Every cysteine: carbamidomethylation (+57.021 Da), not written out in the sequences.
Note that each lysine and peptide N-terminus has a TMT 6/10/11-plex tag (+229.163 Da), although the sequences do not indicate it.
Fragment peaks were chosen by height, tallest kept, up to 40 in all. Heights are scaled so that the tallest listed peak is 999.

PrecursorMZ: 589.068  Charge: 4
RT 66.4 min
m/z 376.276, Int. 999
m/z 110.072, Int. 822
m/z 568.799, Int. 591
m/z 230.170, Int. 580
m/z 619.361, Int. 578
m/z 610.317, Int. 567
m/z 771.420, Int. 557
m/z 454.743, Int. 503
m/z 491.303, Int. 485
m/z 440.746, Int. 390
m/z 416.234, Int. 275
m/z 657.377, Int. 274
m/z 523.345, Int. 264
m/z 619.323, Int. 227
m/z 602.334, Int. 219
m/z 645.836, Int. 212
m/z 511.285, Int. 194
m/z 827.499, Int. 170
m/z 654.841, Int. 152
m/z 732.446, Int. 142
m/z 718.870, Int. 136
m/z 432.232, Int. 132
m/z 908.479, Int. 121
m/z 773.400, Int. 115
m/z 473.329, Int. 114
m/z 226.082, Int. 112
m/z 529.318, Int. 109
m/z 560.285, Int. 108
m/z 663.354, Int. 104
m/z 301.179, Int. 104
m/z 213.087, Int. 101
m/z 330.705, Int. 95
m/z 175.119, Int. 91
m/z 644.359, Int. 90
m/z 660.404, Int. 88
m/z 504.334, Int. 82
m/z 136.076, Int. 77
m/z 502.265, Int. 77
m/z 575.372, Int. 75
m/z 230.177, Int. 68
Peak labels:
y1 376.276
H immonium 110.072
b8^2+ 568.799
cleaved tag 230.170
y3 619.361
b9-18^2+ 610.317
b5 771.420
b6^2+ 454.743
y2 491.303
b2 416.234
b4 657.377
b9^2+ 619.323
y3-17 602.334
b10-18^2+ 645.836
b7^2+ 511.285
b10^2+ 654.841
y4 732.446
b11^2+ 718.870
b6 908.479
b3 529.318
b8-17^2+ 560.285
y3-18^2+ 301.179
ID: ADLQNHLDTAQNALQDK [very high]
Mods: only the fixed ones
Monoisotopic mass: 2352.2439 Da
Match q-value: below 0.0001
Protein match: Early endosome antigen 1 (EEA1, Q15075)
Protein positions: 663-679
Measured neutral mass: 2352.243 Da
Order not shown by the fragments: A1-D2, N12-A13

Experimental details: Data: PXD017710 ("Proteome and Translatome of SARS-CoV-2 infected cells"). Sample organism: Homo sapiens. Sample details: run type: fraction series; material: cells; fraction: 4. Cleaved with trypsin. The instrument in this experiment was Q Exactive HF; ions were fragmented by HCD.